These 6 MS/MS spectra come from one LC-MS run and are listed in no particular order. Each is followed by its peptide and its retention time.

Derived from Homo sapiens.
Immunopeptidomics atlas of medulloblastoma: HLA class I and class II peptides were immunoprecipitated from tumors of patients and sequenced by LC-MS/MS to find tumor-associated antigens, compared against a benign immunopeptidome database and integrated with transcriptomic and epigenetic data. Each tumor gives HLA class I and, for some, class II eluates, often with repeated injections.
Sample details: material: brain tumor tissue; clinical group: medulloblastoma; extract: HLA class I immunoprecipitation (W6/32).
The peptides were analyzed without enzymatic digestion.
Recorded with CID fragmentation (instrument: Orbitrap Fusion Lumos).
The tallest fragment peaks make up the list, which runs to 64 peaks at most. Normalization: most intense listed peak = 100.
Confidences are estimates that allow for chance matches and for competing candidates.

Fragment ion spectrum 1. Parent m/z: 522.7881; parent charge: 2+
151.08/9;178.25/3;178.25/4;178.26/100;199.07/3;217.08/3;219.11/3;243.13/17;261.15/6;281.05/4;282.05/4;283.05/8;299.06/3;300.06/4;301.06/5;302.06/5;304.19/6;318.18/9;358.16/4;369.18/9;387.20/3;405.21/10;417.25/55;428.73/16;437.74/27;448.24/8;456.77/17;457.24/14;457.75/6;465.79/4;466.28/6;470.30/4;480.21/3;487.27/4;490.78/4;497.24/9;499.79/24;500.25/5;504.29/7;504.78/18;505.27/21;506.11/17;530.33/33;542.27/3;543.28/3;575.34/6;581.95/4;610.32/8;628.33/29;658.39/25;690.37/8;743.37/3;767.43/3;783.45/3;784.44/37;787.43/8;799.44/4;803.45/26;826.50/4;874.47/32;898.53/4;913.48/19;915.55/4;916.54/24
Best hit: GLSEQIREL
P(correct): 99%
Lower-ranked matches: -
Peak annotations: y3 (417.25), b7 (784.44), y4 (530.33), y7 (874.47), b6 (628.33), y7^2 (437.74), y5 (658.39), b8 (913.48), y2-H2O (243.13), y7-H2O^2 (428.73), b8^2 (457.24), b4-H2O (369.18), b5-H2O (497.24), b6-H2O (610.32), b8-H2O^2 (448.24), y6 (787.43), y2 (261.15), internal-SE (217.08), internal-SE-H2O (199.07)
Apparently also in the isolation window: KLIDKLDSL [z=2] - b4 (470.30), y5 (575.34), y6 (690.37), y7 (803.45), b7 (826.50), y8 (916.54)
RT (min): 50.4

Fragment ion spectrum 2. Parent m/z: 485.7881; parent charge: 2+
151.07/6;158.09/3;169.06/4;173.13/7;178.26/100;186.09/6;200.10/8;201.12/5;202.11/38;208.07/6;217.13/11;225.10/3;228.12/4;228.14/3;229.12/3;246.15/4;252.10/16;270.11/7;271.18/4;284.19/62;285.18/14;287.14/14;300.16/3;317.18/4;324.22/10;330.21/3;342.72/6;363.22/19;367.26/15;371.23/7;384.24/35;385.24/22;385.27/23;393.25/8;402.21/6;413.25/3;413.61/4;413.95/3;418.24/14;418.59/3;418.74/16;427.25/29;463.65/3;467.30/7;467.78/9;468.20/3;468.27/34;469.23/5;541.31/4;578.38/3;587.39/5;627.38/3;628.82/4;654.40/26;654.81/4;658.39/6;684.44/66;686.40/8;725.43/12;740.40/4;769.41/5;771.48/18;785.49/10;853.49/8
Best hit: GQTPISRLV
P(correct): 98%
Lower-ranked matches: -
Peak annotations: y6 (684.44), y7-H2O^2 (384.24), b8^2 (427.25), b8-NH3^2 (418.74), b8-H2O^2 (418.24), b3 (287.14), y7 (785.49), y7^2 (393.25), b8 (853.49), b3-NH3 (270.11), b2 (186.09), y6^2 (342.72), y5 (587.39), b7 (740.40), b2-NH3 (169.06), a2 (158.09)
RT (min): 46.9

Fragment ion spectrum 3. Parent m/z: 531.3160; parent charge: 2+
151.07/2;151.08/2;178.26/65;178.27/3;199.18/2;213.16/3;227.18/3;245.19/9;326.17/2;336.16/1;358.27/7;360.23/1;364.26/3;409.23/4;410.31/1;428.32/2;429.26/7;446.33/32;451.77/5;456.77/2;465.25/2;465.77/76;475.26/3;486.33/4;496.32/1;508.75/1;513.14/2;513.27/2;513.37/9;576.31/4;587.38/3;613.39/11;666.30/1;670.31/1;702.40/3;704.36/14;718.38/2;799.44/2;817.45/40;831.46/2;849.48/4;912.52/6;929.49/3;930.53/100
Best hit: VLFDTQLII
P(correct): 99%
Lower-ranked matches: -
Peak annotations: b8 (930.53), b7 (817.45), b6 (704.36), y2 (245.19), y3 (358.27), b8-H2O (912.52), b5 (576.31), y4 (486.33), y7 (849.48), y5 (587.38), b4 (475.26), b2 (213.16), y2-H2O (227.18), y6 (702.40), b7-H2O (799.44), y7-H2O (831.46), b3 (360.23)
RT (min): 92.1

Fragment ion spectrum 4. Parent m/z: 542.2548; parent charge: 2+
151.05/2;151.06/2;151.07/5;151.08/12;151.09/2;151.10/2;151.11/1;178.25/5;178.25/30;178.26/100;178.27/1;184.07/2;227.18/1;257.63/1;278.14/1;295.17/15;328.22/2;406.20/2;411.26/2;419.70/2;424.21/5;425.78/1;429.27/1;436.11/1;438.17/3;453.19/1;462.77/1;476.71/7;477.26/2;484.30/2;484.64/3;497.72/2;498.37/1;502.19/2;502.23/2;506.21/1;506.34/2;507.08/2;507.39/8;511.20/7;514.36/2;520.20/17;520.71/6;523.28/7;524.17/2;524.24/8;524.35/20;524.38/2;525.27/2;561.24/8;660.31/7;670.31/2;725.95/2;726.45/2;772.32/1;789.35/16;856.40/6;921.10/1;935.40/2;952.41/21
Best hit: GLNEM[+15.9949]VEYI
P(correct): 99%
Lower-ranked matches: -
Peak annotations: b8 (952.41), b7 (789.35), y2 (295.17), b5 (561.24), y4 (523.28), b6 (660.31), y3 (424.21), y3-H2O (406.20), y5 (670.31), b7-NH3 (772.32)
RT (min): 65.6

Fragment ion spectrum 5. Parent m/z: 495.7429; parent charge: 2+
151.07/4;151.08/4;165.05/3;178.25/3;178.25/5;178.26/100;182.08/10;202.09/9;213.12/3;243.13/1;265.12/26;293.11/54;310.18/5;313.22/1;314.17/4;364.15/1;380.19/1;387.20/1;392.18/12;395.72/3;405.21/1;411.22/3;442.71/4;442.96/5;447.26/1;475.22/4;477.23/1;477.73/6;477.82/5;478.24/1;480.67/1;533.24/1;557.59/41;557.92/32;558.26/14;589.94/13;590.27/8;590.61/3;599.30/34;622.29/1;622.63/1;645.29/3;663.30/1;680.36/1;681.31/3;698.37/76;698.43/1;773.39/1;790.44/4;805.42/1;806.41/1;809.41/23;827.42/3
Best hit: YEVTSTKY
P(correct): 99%
Lower-ranked matches: -
Peak annotations: y6 (698.37), b2 (293.11), y5 (599.30), a2 (265.12), b7 (809.41), b3 (392.18), y1 (182.08), y2 (310.18), b4-H2O (475.22), b6 (681.31), y7 (827.42), y3 (411.22), b6-H2O (663.30), b7^2 (405.21), y6-H2O (680.36)
RT (min): 32.0

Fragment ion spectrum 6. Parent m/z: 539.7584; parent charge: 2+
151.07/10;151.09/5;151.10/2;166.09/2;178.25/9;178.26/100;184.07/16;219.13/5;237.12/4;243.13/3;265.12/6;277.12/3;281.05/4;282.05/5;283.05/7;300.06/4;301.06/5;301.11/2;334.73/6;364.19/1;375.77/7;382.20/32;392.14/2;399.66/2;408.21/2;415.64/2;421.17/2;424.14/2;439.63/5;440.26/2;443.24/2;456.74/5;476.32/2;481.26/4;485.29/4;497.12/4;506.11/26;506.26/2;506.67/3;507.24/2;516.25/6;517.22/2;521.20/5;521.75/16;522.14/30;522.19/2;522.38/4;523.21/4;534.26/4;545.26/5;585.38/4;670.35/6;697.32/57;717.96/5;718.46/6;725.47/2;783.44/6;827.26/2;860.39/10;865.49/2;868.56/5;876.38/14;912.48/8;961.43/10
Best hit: AISDFYYTV
P(correct): 99%
Lower-ranked matches: -
Peak annotations: b6 (697.32), y3 (382.20), y7-H2O (876.38), b8 (961.43), b7 (860.39), b5-H2O (516.25), y4 (545.26), y2 (219.13), b5 (534.26), a5 (506.26), y3-H2O (364.19)
RT (min): 72.2